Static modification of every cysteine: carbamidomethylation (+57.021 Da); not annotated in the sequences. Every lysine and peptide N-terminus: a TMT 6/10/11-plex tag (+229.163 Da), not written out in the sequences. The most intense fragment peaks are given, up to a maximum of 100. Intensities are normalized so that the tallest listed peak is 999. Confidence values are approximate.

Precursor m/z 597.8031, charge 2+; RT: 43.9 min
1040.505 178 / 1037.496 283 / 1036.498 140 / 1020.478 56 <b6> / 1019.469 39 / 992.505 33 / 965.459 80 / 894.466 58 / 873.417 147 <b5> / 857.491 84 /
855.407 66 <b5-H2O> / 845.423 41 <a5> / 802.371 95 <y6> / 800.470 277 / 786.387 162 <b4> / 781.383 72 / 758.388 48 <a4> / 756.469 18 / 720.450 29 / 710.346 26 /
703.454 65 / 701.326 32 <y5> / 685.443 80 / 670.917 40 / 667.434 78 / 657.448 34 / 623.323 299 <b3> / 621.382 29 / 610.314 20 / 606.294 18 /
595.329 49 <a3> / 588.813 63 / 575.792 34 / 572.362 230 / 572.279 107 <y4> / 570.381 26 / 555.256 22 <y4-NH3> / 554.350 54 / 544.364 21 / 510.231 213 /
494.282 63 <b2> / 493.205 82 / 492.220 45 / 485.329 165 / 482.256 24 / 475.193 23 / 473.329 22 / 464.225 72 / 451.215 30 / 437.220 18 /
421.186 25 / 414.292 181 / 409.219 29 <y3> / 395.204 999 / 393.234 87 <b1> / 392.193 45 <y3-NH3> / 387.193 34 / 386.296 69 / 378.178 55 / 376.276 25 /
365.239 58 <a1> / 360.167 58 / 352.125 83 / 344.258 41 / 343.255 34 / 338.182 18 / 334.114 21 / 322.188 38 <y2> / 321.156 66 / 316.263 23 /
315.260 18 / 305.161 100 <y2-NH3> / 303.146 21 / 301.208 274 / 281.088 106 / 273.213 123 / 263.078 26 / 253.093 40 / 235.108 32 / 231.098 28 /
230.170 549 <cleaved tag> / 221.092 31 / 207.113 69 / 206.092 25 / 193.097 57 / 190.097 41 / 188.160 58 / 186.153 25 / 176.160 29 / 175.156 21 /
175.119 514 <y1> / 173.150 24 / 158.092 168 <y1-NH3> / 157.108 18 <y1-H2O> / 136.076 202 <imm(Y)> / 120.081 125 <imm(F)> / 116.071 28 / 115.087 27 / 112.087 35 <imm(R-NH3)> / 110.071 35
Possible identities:
* YTEYSFR: high
Error: -0.3 ppm | Share of listed intensity explained: 36% | Cleavages seen: 6 of 6 | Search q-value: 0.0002 | Neutral mass: 1193.592 Da | Order not shown by the fragments: none

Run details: The study covers Homo sapiens and Mus musculus. Lysis, reduction/alkylation, SP3 trypsin digestion, TMT isobaric labelling, pooling, offline high pH reversed-phase fractionation; nanoLC C18 with DDA on Orbitrap Fusion Lumos, positive mode. Recorded for this sample: method: TMT isobaric labelling, high pH reversed-phase fractionation, nanoLC-MS/MS DDA; fraction: fraction 10. The proteins had been digested by trypsin. Fragmentation mode: HCD.